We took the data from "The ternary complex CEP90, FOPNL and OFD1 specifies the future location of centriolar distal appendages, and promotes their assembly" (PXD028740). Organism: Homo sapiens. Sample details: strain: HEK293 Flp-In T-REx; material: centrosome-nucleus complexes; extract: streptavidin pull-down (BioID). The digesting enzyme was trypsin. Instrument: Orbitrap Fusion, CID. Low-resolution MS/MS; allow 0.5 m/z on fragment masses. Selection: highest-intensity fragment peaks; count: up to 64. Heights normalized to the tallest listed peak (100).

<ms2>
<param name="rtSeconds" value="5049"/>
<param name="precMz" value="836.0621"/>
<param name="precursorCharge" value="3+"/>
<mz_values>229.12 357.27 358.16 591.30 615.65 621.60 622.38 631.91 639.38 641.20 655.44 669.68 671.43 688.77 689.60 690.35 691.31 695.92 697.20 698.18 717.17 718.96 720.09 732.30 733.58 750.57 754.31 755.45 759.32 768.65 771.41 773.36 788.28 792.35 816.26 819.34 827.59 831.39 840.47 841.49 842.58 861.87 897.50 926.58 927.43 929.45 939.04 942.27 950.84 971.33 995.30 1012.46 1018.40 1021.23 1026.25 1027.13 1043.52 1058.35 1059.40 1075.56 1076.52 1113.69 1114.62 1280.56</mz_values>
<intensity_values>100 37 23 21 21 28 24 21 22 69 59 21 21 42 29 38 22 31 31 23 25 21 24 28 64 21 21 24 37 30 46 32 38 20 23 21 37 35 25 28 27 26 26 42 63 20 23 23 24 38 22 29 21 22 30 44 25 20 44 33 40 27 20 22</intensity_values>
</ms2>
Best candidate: SSSEESDSDREALAAMNAAQVKPL
Confidence: 0.90
Modified residues: none; Formula: C101H168N30O42S; Precursor mass error: -0.3 ppm; Explained intensity: 32%; Cleavages seen: 10 of 23; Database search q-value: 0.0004; Protein's organism: Homo sapiens; Neutral mass: 2505.164 Da
Explained peaks:
y2	229.12
y3	357.27
b12-H2O²⁺	631.91
b12²⁺	641.20
y6	655.44
b13²⁺	697.20
b15²⁺	768.65
y8	840.47
b18²⁺	926.58
y18²⁺	950.84
y9	971.33
b20²⁺	1026.25
y20²⁺	1058.35
b21²⁺	1075.56
y11	1113.69
y11 isotope	1114.62
b12	1280.56